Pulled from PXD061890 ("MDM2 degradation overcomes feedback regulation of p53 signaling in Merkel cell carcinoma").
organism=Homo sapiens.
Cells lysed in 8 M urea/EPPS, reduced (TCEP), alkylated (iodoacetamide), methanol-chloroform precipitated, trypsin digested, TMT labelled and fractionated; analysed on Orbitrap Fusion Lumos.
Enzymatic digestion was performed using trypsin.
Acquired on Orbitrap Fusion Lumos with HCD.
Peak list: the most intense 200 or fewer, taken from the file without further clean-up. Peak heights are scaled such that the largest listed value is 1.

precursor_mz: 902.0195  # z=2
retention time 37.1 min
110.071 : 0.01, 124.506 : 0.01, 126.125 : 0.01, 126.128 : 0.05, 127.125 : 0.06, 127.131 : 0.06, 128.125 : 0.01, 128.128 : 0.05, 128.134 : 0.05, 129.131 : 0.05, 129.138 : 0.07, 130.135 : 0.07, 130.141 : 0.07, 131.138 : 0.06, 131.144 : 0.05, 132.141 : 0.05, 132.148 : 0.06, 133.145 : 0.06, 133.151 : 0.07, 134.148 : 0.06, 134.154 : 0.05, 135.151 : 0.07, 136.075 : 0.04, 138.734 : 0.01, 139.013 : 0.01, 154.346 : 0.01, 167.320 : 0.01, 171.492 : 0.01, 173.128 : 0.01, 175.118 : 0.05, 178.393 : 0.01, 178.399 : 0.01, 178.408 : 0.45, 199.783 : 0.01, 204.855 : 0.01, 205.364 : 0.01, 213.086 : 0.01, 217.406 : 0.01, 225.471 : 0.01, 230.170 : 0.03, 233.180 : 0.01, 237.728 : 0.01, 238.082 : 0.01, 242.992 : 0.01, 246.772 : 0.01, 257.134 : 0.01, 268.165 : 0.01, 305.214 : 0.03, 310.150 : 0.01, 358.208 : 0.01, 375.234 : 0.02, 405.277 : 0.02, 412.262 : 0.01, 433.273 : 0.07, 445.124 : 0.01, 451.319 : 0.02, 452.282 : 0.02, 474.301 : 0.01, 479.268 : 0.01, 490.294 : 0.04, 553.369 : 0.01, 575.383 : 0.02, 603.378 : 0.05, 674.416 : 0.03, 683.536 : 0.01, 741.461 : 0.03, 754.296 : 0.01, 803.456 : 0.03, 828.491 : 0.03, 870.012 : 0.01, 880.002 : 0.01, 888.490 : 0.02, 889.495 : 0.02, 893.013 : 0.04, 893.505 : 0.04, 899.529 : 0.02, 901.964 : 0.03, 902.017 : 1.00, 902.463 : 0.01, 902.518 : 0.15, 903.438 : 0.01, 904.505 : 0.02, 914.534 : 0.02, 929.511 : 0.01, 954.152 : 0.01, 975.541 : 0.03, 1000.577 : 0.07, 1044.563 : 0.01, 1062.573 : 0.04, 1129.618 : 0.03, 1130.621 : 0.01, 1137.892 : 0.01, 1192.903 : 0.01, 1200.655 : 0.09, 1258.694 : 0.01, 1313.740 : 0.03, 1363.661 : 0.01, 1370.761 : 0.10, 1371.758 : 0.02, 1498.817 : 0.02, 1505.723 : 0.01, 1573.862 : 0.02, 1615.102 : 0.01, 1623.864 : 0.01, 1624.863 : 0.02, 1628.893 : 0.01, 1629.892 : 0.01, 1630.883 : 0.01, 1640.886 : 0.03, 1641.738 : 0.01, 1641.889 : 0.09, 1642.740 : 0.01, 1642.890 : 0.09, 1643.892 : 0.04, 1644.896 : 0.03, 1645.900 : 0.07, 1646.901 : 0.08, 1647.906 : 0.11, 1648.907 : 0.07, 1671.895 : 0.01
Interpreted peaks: 175.118 y1+, 375.234 y3+, 474.301 y4+, 741.461 y7+, 828.491 y8+, 899.529 y9+, 1000.577 y10+, 1129.618 y11+, 1200.655 y12+, 1313.740 y13+, 1370.761 y14+, 433.273 b1+, 490.294 b2+, 603.378 b3+, 674.416 b4+, 803.456 b5+, 904.505 b6+, 975.541 b7+, 1062.573 b8+, 1258.694 b10+, 358.208 y3-NH3+, 1044.563 b8-H2O+, 1498.817 b13-NH3+, 405.277 a1+, 575.383 a3+, 893.013 precursor-H2O++, 902.017 precursor++, 268.165 internal PVA, 305.214 whole tag, 126.125 reporter ion, 126.128 reporter ion, 127.125 reporter ion, 127.131 reporter ion, 128.125 reporter ion, 128.128 reporter ion, 128.134 reporter ion, 129.131 reporter ion, 129.138 reporter ion, 130.135 reporter ion, 130.141 reporter ion, 131.138 reporter ion, 131.144 reporter ion, 132.141 reporter ion, 132.148 reporter ion, 133.145 reporter ion, 133.151 reporter ion, 134.148 reporter ion, 134.154 reporter ion, 135.151 reporter ion, 902.518 precursor++ M+1, 1130.621 y11+ M+1, 1371.758 y14+ M+1
Peptide: (tmtpro)-QGLAETASPVAVSLR 99%
Modified residues: a TMTpro tag on the N-terminus
Molecular formula: C72[13C]7H136N20[15N]2O25
Error: +1.2 ppm
Intensity explained: 65%
Bond coverage: 12 of 14
From protein: Pericentriolar material 1 protein (PCM1, Q15154)
Location: 854-868
Order taken from the database: P9-V10, S13-L14